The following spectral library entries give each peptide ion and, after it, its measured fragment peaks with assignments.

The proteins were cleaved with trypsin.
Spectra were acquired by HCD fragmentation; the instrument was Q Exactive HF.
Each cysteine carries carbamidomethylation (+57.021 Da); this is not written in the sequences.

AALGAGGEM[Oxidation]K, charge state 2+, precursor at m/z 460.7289
100.087	12	?
101.071	17	?
102.055	12	Imm-E
110.072	30	?
115.087	40	a2
128.071	12	?
129.066	15	?
129.102	49	y1-18
130.087	26	y1-17
131.082	31	?
131.118	28	?
133.061	12	?
143.082	43	b2
143.118	67	?
147.113	46	y1
157.134	15	?
158.092	20	?
159.076	24	?
171.113	54	?
173.129	26	?
175.119	45	?
187.071	17	?
187.108	12	?
198.087	13	?
203.103	12	?
215.103	13	?
215.139	18	?
225.123	18	?
242.150	100	ALG internal
294.148	21	y2
330.178	13	?
428.226	47	?
433.216	13	?
537.233	19	y5
544.272	12	y6-64
601.292	40	y7-64
608.265	17	y6
619.281	23	?
665.289	62	y7
714.377	12	y8-64
Posterior probability: 99%

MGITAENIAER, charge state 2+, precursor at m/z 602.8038
104.053	8	Imm-M
129.103	1	?
130.087	2	?
136.076	2	?
143.118	2	?
145.097	2	?
147.113	2	?
161.074	1	a2
166.054	9	?
171.113	2	?
173.092	2	?
175.119	6	y1
187.145	1	?
189.070	13	b2
197.128	1	?
199.108	7	?
199.181	6	?
201.087	1	?
215.139	2	?
227.176	16	?
230.113	2	?
235.108	1	?
245.096	1	?
254.150	2	GIT-18 internal
263.106	100	?
272.160	2	GIT internal
274.158	2	a3
302.156	3	b3
340.170	1	?
375.199	3	y3
376.190	5	?
385.191	1	b4-18
403.202	1	b4
488.284	1	y4
731.368	8	y6
802.406	14	y7
859.421	1	?
903.454	25	y8
1016.539	2	y9
1073.561	7	y10
Posterior probability: 99%